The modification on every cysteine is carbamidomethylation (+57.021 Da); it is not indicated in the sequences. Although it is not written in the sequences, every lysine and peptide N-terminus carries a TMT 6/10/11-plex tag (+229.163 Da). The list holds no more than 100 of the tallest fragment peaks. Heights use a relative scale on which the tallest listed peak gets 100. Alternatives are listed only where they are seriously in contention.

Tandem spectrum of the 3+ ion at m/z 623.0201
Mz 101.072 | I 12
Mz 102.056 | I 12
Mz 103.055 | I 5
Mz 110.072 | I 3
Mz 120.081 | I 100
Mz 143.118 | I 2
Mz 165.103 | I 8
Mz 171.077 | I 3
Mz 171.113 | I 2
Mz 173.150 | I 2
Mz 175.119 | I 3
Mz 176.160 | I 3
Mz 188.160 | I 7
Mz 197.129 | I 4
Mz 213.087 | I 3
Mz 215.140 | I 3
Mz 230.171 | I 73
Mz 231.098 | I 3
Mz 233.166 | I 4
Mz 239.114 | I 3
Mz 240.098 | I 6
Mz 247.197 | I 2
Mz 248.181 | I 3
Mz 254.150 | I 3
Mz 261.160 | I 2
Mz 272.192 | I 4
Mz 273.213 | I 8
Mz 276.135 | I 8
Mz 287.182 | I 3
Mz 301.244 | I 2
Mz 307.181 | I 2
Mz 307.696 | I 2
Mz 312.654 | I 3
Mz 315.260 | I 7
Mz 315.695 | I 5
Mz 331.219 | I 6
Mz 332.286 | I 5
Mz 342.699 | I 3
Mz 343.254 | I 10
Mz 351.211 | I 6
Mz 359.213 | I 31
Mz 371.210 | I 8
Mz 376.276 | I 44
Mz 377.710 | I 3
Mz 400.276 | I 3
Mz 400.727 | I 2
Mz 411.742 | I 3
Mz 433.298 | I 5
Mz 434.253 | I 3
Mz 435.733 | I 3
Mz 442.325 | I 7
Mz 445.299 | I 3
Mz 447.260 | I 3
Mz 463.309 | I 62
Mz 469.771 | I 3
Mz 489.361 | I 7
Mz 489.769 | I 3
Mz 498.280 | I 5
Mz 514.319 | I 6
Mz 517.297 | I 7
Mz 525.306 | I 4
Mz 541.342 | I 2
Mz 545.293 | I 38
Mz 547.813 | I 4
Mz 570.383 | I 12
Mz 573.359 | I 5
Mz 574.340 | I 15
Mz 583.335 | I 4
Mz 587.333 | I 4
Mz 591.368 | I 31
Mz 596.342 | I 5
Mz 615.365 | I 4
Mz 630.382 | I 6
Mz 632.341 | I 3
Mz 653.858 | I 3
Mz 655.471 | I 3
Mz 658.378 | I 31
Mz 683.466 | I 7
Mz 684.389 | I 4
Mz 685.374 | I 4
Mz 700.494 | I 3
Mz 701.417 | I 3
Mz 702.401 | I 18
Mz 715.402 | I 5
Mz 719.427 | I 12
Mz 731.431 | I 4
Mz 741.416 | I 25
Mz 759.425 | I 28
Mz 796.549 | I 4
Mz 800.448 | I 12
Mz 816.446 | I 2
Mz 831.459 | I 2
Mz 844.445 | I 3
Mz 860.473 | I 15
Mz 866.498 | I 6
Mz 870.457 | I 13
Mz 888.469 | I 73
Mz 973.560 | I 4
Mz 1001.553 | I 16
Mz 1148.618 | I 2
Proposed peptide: EWLTELFQQSK
P(correct): 0.99
Modifications: only the fixed ones | Chemical formula: C81[13C]8H137N17[15N]2O24 | Mass error: +4.9 ppm | Matched intensity: 73% | Bonds covered: 10 of 10 | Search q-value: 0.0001 | Protein: Eukaryotic translation initiation factor 4 gamma 2 (Eif4g2, Q62448) | Protein positions: 687-697 | Organism: Mus musculus | Observed mass: 1866.038 Da | Residues whose order the peaks leave open: none
Matched peaks: {"101.072": "Q immonium", "102.056": "E immonium", "120.081": "F immonium", "197.129": "int. LT-H2O", "213.087": "int. TE-H2O", "215.140": "int. LT", "230.171": "whole tag", "231.098": "int. TE", "233.166": "int. LF-CO", "261.160": "int. LF", "276.135": "int. FQ", "287.182": "y3-H2O²⁺", "331.219": "a1", "351.211": "y4-H2O²⁺", "359.213": "b1", "376.276": "y1", "445.299": "y2-H2O", "463.309": "y2", "517.297": "a2", "545.293": "b2", "573.359": "y3-H2O", "574.340": "y3-NH3", "591.368": "y3", "630.382": "a3", "658.378": "b3", "701.417": "y4-H2O", "702.401": "y4-NH3", "719.427": "y4", "731.431": "a4", "741.416": "b4-H2O", "759.425": "b4", "860.473": "a5", "866.498": "y5", "870.457": "b5-H2O", "888.469": "b5", "973.560": "a6", "1001.553": "b6", "1148.618": "b7"}

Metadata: Taxon: Mus musculus. Sample conditions: material: skeletal muscle. Peptides were produced with trypsin as the protease. The data come from Q Exactive HF.